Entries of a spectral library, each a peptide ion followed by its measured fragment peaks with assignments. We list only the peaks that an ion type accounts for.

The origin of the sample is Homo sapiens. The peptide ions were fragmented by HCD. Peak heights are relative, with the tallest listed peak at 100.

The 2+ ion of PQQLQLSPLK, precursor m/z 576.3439
101.071 14 immonium Q
129.102 26 y1-18
130.086 13 y1-17
147.113 33 y1
183.149 6 PL-28 internal
198.124 27 a2
201.124 7 LS internal
211.144 7 PL internal
226.119 100 b2
242.150 6 QL internal
257.125 5 QQ internal
260.197 7 y2
354.177 31 b3
357.250 43 y3
444.282 25 y4
467.261 8 b4
518.812 17 y9-18^2
557.367 13 y5
567.831 33 parent-17^2
595.320 10 b5
685.426 17 y6
708.401 11 b6
777.426 6 b7-18
778.416 7 b7-17
795.437 12 b7
798.510 32 y7
909.540 13 y8-17
926.567 64 y8
1037.597 9 y9-17
1054.626 20 y9
How sure: 0.99

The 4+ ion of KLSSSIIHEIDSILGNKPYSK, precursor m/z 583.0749
147.112 27 y1
173.128 32 LS-28 internal
201.122 19 LS internal
234.144 25 y2
397.210 20 y3
433.758 19 b8^2
453.755 24 y8^2
476.250 12 y4-18
494.258 73 y4
498.277 23 b9^2
534.281 13 y14^3
603.818 13 b11-17^2
612.332 26 b11^2
616.362 17 b6
622.355 16 y5
646.844 42 b12-18^2
647.344 48 b12-17^2
655.848 49 b12^2
667.864 13 y12^2
668.361 19 y12^2 13C
696.697 17 y19^3
697.035 33 y19^3 13C
703.392 16 b13-18^2
712.395 20 b13^2
729.458 16 b7
732.386 21 y13^2
734.388 17 y20^3
736.401 26 y6
776.401 15 y7-17
793.415 100 y7
800.916 28 y14^2
906.500 52 y8
How sure: 0.99

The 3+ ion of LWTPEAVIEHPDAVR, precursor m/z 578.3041
110.072 58 immonium H
158.093 11 y1-17
159.092 30 immonium W
175.119 46 y1
272.177 53 a2
298.140 52 PEA internal
300.169 34 b2
345.225 51 y3
397.208 35 PEAV internal
553.803 9 y10^2
557.305 100 y5
628.323 9 b11-18^2
666.852 22 y12^2
694.363 76 y6
823.401 42 y7
936.490 44 y8
1035.561 42 y9
1106.594 13 y10
1107.590 13 y10 13C
How sure: 0.99

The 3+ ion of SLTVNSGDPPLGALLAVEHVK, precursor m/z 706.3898
147.113 3 y1
173.128 43 a2
201.124 23 b2
284.161 21 b3-18
302.171 15 b3
315.164 5 TVN internal
374.130 7 NSGD internal
454.787 3 y8^2
455.290 3 y8^2 13C
512.281 6 y4
611.350 11 y5
623.881 3 y12^2
672.406 100 y13^2
682.388 23 y6
795.475 18 y7
801.941 3 y16^2
858.963 10 y17^2
908.556 11 y8
1036.614 19 y10
1209.609 3 b13
1246.755 10 y12
1343.801 15 y13
How sure: 0.99

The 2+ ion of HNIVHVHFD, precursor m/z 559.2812
110.072 100 immonium H
120.081 12 immonium F
200.139 3 NI-28 internal
209.139 5 VH-28 internal
224.114 3 a2
228.134 3 NI internal
235.082 7 b2-17
237.135 11 VH internal
252.109 29 b2
257.139 6 HF-28 internal
281.113 9 y2
285.134 12 HF internal
301.163 6 b5^2
347.183 9 b3-18
350.218 5 IVH internal
365.193 13 b3
418.172 32 y3
419.227 26 b7^2
436.266 4 a4
447.232 3 b4-17
449.286 3 IVHV internal
464.262 20 b4
473.263 2 VHVH internal
492.762 6 b8^2
493.261 7 b8^2 13C
517.240 5 y4
573.326 6 a5
601.321 19 b5
654.297 9 y5
672.392 9 a6
700.388 34 b6
753.368 8 y6
837.440 4 b7
866.449 9 y7
980.494 13 y8
How sure: 0.99